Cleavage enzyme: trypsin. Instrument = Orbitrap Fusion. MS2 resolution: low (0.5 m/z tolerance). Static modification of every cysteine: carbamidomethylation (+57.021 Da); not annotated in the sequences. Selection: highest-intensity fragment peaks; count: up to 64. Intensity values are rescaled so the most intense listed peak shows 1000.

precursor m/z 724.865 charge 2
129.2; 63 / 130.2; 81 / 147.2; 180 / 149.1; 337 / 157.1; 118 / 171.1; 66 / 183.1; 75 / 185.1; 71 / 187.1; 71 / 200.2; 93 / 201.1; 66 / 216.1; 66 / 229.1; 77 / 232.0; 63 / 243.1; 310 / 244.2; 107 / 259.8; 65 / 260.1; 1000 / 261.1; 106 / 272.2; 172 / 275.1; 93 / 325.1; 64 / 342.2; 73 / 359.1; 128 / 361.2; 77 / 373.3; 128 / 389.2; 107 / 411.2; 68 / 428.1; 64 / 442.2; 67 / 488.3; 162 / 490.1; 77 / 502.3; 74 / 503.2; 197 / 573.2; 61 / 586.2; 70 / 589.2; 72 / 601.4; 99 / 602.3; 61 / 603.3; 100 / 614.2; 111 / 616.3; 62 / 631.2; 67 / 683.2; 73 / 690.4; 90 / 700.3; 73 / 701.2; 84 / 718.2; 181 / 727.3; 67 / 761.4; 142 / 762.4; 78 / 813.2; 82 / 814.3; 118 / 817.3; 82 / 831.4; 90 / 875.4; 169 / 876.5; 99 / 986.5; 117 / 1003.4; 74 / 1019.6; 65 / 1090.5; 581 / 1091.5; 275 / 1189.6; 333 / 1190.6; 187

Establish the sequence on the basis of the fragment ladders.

Taking the precursor at m/z 724.865 with its charge of 2+, we get a neutral mass of 1447.715 Da.

y ions read from the C-terminal end; the starting point is water plus a proton (19.018):
y1 147.2: +128.2 = K/Q
y3 373.3: +226.1 = a gap (could be E + P, or L/I + L/I, in either order)
y4 488.3: +115.0 = D
y5 601.4: +113.1 = L/I
y6 761.4: +160.0 = C(+57.02)
y7 875.4: +114.0 = N
y8 1003.4: +128.0 = K/Q
y9 1090.5: +87.1 = S
y10 1189.6: +99.1 = V
From the final y ion to the full peptide (MH+): 259.1 = a gap (could be C(+57.02) + V, or K/Q + M, in either order)

Combined: (259.1 Da)VS(K/Q)NCLD(226.1 Da)(K/Q). These steps give only the mass of each gap. I and L are not distinguished.

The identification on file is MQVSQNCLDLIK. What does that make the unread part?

MQ weighs 259.099, for the gap of 259.1.
LI weighs 226.168, for the gap of 226.1.
Peptide mass: 1447.716 Da (calculated).

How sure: 99%
Annotation: b(2) or y(2) (260.1); y(9) (1090.5); y(10) (1189.6); b(2)-NH3 (243.1); y(9) iso1 (1091.5); y(10) iso1 (1190.6); y(1) (147.2); y(7) (875.4); y(4) (488.3); y(6) (761.4); y(3) (373.3); b(3) (359.1); y(8)-NH3 (986.5); y(5) (601.4); y(7) iso1 (876.5); b(7)-NH3 (831.4); y(6) iso1 (762.4); y(8)^2 (502.3); y(8) (1003.4); b(3)-NH3 (342.2); b(4)-H2O (428.1); a(2) (232.0); y(1)-H2O (129.2)